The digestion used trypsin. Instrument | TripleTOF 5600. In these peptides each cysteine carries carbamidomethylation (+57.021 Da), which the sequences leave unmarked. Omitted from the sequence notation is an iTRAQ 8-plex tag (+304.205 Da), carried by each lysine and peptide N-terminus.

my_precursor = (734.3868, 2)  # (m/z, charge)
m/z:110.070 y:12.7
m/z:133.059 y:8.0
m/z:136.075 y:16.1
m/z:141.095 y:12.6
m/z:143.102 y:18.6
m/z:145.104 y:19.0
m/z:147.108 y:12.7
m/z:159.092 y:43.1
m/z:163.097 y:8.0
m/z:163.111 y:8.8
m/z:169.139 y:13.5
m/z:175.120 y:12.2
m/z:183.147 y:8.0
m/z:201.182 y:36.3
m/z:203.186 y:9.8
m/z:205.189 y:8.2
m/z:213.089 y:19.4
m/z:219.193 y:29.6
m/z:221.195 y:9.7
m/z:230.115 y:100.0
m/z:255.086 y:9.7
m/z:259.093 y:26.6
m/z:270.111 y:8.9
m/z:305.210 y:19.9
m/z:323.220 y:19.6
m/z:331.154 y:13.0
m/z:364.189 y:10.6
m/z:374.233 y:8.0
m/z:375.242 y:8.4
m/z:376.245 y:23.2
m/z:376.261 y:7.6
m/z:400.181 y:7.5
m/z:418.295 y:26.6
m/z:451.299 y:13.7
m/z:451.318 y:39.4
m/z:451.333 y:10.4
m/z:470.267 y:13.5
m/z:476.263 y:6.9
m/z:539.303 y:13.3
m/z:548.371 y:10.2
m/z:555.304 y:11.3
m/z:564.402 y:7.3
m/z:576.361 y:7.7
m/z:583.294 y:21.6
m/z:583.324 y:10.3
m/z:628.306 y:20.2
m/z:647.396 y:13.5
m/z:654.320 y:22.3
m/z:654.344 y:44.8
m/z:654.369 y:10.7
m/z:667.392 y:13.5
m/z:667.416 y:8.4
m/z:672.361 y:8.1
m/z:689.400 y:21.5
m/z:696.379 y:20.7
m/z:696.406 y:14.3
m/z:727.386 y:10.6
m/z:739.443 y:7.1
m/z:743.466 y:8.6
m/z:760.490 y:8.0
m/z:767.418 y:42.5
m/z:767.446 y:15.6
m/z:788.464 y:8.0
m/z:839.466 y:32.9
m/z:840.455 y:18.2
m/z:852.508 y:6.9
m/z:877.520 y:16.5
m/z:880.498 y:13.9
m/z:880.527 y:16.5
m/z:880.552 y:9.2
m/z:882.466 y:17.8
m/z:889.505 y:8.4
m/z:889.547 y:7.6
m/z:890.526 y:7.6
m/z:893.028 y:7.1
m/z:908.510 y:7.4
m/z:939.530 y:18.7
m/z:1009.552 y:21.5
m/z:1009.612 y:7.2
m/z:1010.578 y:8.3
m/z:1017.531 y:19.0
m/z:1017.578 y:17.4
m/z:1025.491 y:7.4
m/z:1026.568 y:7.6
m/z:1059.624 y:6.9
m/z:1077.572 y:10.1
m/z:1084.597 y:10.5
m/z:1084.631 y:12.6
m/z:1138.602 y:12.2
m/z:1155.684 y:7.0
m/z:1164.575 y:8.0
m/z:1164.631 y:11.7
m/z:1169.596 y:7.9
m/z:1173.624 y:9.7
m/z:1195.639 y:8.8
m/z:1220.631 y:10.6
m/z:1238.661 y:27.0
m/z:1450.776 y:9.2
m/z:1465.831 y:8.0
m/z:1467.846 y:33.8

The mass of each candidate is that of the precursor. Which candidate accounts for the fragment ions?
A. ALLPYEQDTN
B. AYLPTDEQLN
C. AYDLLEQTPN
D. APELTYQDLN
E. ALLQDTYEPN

C = AYDLLEQTPN. b and y ions matched: 2 for A, 3 for B, 9 for C, 2 for D and 4 for E.

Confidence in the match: confident
Annotation:
y1 133.059
immonium Y 136.075
y2-NH3 213.089
y2 230.115
cleaved tag 305.210
y3 331.154
b1 376.245
b2 539.303
b3 654.344
b4 767.418
a5 852.508
b5 880.498
b6 1009.552
b8-H2O 1220.631
b8 1238.661